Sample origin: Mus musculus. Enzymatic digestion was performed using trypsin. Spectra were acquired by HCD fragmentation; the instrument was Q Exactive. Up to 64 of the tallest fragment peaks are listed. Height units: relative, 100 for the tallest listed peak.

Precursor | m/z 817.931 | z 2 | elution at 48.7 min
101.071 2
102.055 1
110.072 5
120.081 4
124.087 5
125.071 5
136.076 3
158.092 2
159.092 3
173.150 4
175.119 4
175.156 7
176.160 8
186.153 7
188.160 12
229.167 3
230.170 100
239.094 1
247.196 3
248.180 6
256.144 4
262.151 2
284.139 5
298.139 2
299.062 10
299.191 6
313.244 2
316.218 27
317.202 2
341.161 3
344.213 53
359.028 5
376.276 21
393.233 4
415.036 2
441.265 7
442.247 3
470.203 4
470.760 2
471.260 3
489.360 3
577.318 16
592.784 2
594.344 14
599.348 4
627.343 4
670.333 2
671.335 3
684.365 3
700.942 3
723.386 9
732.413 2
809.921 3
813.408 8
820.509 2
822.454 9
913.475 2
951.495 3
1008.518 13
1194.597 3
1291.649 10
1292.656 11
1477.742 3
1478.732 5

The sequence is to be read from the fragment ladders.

Precursor m/z = 817.931, charge = 2+, neutral mass = 1633.847 Da.

y ladder from the C-terminus, baseline water + proton = 19.018:
y1 376.276: +357.258 = K(+229.16)
y? 594.344: +218.068 = possibly A + M(+15.99), or M + S (order not shown)
y? 723.386: +129.042 = E
y? 822.454: +99.068 = V
y? 951.495: +129.041 = E
y? 1008.518: +57.023 = G
y? 1194.597: +186.079 = W
y? 1291.649: +97.052 = P
Last y -> MH+ (whole peptide): 343.21 = N with the terminal +229.16

Start at 1.007 (a proton) and follow the b series from the N-terminus:
b1 344.213: +343.206 = N with the terminal +229.16
b2 441.265: +97.052 = P
b3 627.343: +186.078 = W
b4 684.365: +57.022 = G
b5 813.408: +129.043 = E

These steps get as far as (+229.16)-NPWGEVE[gap 218.068]K(+229.16), leaving the gaps open.

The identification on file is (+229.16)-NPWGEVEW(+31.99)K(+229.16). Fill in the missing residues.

The gap of 218.068 is W(+31.99), calculated 218.069.
Peptide mass: 1633.851 Da (calculated).

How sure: probable
Fragment annotation:
102.055 imm. E
159.092 imm. W
230.170 whole tag
256.144 PW-CO internal
284.139 PW internal
316.218 a1
341.161 PWG internal
344.213 b1
376.276 y1
441.265 b2
470.203 PWGE internal
577.318 y2-NH3
594.344 y2
599.348 a3
627.343 b3
684.365 b4
723.386 y3
813.408 b5
822.454 y4
951.495 y5
1008.518 y6
1194.597 y7
1291.649 y8
1292.656 y8 M+1